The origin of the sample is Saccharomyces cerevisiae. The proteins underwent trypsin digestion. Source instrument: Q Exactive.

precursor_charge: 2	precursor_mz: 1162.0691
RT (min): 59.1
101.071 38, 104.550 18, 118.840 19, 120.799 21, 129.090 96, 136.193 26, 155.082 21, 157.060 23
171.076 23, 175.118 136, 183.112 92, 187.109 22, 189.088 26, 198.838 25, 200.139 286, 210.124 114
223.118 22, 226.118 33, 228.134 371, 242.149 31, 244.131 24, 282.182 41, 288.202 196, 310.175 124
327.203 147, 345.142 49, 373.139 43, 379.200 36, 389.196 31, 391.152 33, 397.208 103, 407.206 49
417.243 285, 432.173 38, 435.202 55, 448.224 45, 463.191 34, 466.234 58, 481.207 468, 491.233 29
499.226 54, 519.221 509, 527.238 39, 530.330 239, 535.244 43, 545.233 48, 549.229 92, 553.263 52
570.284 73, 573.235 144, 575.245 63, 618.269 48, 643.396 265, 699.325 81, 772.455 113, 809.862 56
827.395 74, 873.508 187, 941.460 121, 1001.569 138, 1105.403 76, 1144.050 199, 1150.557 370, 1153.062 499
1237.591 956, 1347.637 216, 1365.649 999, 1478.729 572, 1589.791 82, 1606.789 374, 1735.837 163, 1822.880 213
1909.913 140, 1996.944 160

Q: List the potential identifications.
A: QVVSSSEQLQSC[Methylthio]QTEIIELR
Estimated confidence: 0.99

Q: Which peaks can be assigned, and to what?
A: y1 (175.118); y2 (288.202); y3 (417.243); y4 (530.330); y6 (772.455); y7 (873.508); y8 (1001.569); y9 (1150.557); y10 (1237.591); y11 (1365.649); y12 (1478.729); y13 (1606.789); y14 (1735.837); y15 (1822.880); y16 (1909.913); y17 (1996.944); b2 (228.134); b3 (327.203); y11-H2O (1347.637); y13-NH3 (1589.791); b2-H2O (210.124); b3-NH3 (310.175); b4-NH3 (397.208); b6-H2O (570.284); b7-H2O (699.325); b8-H2O (827.395); b9-NH3 (941.460); a1 (101.071); a2 (200.139); precursor-H2O++ (1153.062); internal VS (187.109); internal QL (242.149); internal SEQ (345.142); internal SSEQ (432.173)

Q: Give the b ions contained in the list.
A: b2 and b3.

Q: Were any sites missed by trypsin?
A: Zero.

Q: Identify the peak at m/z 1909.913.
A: m/z 1909.913, ion y16, the last 16 residues (SSEQLQSCQTEIIELR), charge 1+.